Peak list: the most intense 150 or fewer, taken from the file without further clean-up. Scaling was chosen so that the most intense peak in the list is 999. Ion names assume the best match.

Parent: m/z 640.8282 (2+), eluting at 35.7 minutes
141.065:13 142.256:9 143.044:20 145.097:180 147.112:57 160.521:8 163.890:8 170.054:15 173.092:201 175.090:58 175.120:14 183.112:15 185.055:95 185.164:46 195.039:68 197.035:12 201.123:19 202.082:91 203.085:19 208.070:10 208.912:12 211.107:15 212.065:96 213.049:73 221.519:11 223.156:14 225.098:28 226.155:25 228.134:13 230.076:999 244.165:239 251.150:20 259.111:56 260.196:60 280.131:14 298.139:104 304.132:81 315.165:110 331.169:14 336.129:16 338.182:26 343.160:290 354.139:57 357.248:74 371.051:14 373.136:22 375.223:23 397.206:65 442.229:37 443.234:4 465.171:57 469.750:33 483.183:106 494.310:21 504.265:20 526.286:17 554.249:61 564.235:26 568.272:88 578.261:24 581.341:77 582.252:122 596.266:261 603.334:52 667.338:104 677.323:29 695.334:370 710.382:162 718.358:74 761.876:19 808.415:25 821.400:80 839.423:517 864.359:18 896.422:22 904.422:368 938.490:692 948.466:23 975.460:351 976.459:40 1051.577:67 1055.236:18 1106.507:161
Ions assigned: y1 +K (147.112), y2 +P (244.165), y3 +L (357.248), y4 +H (494.310), y5 +S (581.341), y6 +E (710.382), y7 +E (839.423), y8 +V (938.490), y8 2+ (469.750), y9 +I (1051.577), y9 2+ (526.286), b2 +DN (230.076), b3 +I (343.160), b4 +V (442.229), y2-H2O (226.155), b2-H2O (212.065), b2-NH3 (213.049), b5-NH3 (554.249), a2 (202.082), a3 (315.165), internal HL-CO (223.156), internal SH (225.098), internal NI (228.134), internal HL (251.150), internal ESH-H2O (336.129), internal SHL (338.182), internal ESH (354.139), internal EESH (483.183), a2 13C (203.085), b4 13C (443.234)
Peptide candidates:
1. DNIVEESHLPK: confident
PTMs: none | Molecular formula: C55H89N15O20 | Precursor error: +0.8 ppm | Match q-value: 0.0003
Likely interfering peptide: TAMAGEDVEDIK, charge 2, m/z 639.80; its peaks: b2 (173.092), y2 (260.196), b3 (304.132), y3 (375.223), y4 (504.265), y5 (603.334), y6 (718.358), y8 (904.422), y9 (975.460), y10 (1106.507)

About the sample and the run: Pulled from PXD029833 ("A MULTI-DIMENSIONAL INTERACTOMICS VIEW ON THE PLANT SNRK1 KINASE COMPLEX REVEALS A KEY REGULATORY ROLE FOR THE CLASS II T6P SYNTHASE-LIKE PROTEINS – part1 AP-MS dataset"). The origin of the sample is Arabidopsis thaliana. Protease for the digest: trypsin.